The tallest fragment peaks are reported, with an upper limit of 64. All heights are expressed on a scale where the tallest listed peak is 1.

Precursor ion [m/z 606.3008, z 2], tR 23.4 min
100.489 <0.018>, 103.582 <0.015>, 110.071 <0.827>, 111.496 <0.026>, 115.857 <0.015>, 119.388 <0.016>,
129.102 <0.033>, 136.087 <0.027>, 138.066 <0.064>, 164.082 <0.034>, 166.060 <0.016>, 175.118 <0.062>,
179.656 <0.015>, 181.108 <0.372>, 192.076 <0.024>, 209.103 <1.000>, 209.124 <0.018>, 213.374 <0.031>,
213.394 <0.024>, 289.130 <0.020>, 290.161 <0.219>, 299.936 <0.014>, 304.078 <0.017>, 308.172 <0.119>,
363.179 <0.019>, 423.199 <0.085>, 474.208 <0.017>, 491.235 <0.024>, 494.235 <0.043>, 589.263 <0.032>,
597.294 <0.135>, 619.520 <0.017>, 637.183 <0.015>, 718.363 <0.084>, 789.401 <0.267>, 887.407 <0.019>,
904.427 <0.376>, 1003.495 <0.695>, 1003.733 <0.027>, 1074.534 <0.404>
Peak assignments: 175.118 y1 +R | 363.179 y3 +GM | 491.235 y4 +Q | 718.363 y6 +IN | 789.401 y7 +A | 904.427 y8 +D | 1003.495 y9 +V | 1074.534 y10 +A | 209.103 b2 +HA | 308.172 b3 +V | 423.199 b4 +D | 494.235 b5 +A | 289.130 y2-NH3 | 474.208 y4-NH3 | 887.407 y8-NH3 | 290.161 b3-H2O | 181.108 a2 | 597.294 parent-H2O++ | 110.071 imm H
Leading candidate: HAVDAINQGMR (99%)
PTMs: none
Calculated monoisotopic mass: 1210.5877 Da
Precursor mass error: -0.5 ppm
Bonds covered: 8 of 10
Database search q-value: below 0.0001
Observed mass: 1210.587 Da

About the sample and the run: Sample source (organism): Maribacter sp. MAR_2009_72. Experimental condition: strain: MAR_2009_72 (DSM 29384); material: cells; medium: HaHa_100V with 0.3 g/L casamino acids; treatment: galactose; dose: 2 g/L; time: harvest at OD600 0.25. The proteins were cleaved with trypsin. The instrument was Q Exactive HF, and the fragmentation method was HCD.